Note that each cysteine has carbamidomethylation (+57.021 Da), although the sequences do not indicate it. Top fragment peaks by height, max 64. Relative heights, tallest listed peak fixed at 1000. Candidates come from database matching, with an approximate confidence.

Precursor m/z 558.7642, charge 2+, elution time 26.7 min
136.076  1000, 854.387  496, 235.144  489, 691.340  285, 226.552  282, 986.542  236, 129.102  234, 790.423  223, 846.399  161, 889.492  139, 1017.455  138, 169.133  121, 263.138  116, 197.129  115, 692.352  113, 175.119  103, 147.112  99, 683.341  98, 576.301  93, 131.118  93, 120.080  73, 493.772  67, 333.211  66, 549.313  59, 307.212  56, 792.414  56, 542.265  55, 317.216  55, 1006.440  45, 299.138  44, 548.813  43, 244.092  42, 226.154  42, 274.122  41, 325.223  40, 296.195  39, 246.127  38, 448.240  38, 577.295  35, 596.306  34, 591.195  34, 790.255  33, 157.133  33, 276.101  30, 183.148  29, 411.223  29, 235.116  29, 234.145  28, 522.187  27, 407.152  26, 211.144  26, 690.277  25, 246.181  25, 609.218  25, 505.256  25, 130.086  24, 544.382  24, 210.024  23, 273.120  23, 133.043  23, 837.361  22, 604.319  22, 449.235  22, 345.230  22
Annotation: 147.112 [y1 +K]; 246.181 [y2 +V]; 333.211 [y3 +S]; 448.240 [y4 +D]; 576.301 [y5 +Q]; 854.387 [y7 +YD]; 1017.455 [y8 +Y]; 263.138 [b2 +VY]; 129.102 [y1-H2O]; 130.086 [y1-NH3]; 837.361 [y7-NH3]; 235.144 [a2]; 244.092 [internal-DQ]; 407.152 [internal-YDQ]; 136.076 [immonium Y]
Matches:
1. VYYDQDSVK (confidence 0.99)
Chemical formula: C50H73N11O18
Theoretical neutral mass: 1115.5135 Da
Explained intensity: 47%
Cleavages seen: 7 of 8
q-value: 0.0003
Protein: Uncharacterized protein (Ferpe_0022, H9U9J2)
Protein positions: 637-645
Measured neutral mass: 1115.514 Da
Order not shown by the fragments: Y3-D4

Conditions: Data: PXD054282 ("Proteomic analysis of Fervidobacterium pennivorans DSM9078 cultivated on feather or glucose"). This one is from Fervidobacterium pennivorans DSM 9078. The proteins were cleaved with trypsin. The instrument used was Orbitrap Exploris 480.